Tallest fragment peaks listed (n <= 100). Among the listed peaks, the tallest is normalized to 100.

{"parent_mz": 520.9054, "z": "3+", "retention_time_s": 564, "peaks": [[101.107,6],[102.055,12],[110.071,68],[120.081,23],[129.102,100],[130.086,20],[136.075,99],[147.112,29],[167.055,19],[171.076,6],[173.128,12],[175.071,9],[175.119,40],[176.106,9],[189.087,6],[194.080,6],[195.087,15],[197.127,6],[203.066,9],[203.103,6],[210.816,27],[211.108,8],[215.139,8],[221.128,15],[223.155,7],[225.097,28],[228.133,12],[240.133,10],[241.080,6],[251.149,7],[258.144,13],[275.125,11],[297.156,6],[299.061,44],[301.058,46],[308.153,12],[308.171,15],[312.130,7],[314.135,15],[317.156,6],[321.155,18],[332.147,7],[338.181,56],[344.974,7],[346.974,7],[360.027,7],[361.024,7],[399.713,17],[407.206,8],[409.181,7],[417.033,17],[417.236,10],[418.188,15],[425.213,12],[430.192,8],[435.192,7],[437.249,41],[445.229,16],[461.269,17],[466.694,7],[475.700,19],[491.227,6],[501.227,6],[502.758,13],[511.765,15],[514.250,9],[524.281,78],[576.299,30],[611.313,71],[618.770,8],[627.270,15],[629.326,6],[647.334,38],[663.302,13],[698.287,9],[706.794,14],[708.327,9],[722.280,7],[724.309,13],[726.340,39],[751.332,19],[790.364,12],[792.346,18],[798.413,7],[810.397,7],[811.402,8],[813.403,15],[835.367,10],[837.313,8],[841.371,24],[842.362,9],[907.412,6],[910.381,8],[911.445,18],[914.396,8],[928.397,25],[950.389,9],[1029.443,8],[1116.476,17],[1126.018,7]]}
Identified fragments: 175.119 y1, 338.181 y2, 437.249 y3, 524.281 y4, 611.313 y5, 726.340 y6, 841.371 y7, 928.397 y8, 1029.443 y9, 1116.476 y10, 627.270 y11(2+), 724.309 y13(2+), 308.171 b3, 445.229 b4, 317.156 b6(2+), 835.367 b8, 418.188 b8(2+), 950.389 b9, 475.700 b9(2+), 321.155 y2-NH3, 297.156 y5-H2O(2+), 708.327 y6-H2O, 910.381 y8-H2O, 514.250 b5-H2O, 308.153 b6-H2O(2+), 409.181 b8-H2O(2+), 466.694 b9-H2O(2+), 417.236 a4, 171.076 int(ST-H2O), 175.071 int(SS), 189.087 int(ST), 195.087 int(GH), 203.066 int(SD), 225.097 int(HS), 275.125 int(HH), 332.147 int(GHH), 110.071 imm H, 136.075 imm Y
Candidate peptides:
#1 IGHHSTSDDSSVYR (prob. 99%)
Modified residues: none | Elemental formula: C64H97N21O25 | From protein: 2-oxoisovalerate dehydrogenase subunit alpha (LOC116306359, A0A6P8IXV6) | Protein positions: 331-344

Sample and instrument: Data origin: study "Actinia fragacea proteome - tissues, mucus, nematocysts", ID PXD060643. Organism: Actinia fragacea. Conditions of this sample: material: nematocysts; extract: SDT buffer protein extract, trypsin digest. Enzyme: trypsin. Data acquired on Q Exactive HF.